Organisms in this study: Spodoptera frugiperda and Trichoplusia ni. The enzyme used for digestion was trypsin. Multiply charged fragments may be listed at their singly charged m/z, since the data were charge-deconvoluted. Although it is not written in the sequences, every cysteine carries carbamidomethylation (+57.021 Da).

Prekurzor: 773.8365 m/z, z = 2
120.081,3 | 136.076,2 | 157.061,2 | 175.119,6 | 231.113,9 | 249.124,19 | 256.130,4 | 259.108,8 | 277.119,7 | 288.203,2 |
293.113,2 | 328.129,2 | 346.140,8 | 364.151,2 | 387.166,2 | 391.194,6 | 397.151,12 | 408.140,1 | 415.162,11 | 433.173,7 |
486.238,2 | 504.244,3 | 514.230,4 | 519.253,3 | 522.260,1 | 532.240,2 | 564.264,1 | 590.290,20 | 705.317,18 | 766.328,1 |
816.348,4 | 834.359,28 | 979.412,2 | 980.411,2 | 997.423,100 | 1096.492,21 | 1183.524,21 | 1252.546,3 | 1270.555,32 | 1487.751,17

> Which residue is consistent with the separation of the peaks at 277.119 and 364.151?
The gap is 87.032, which matches serine (S), residue mass 87.032.

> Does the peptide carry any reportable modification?
Modifications to report: none.

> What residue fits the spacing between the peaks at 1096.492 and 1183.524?
Spacing 87.032 -> serine (S), residue mass 87.032.

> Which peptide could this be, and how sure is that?
  EFSSVYEDAQSER | almost certain, 99%

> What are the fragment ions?
120.081 = imm(F) | 136.076 = imm(Y) | 175.119 = y(1) | 249.124 = a(2) | 259.108 = b(2)-H2O | 277.119 = b(2) | 293.113 = internal YE | 346.140 = b(3)-H2O | 364.151 = b(3) | 391.194 = y(3) | 408.140 = internal YED | 433.173 = b(4)-H2O | 519.253 = y(4) | 532.240 = b(5)-H2O | 590.290 = y(5) | 705.317 = y(6) | 816.348 = y(7)-H2O | 834.359 = y(7) | 979.412 = y(8)-H2O | 997.423 = y(8) | 1096.492 = y(9) | 1183.524 = y(10) | 1252.546 = y(11)-H2O | 1270.555 = y(11)

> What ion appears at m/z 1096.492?
The annotation at m/z 1096.492 is y(9), which stands for the last 9 residues (VYEDAQSER), charge 1+.

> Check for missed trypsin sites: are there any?
No, none.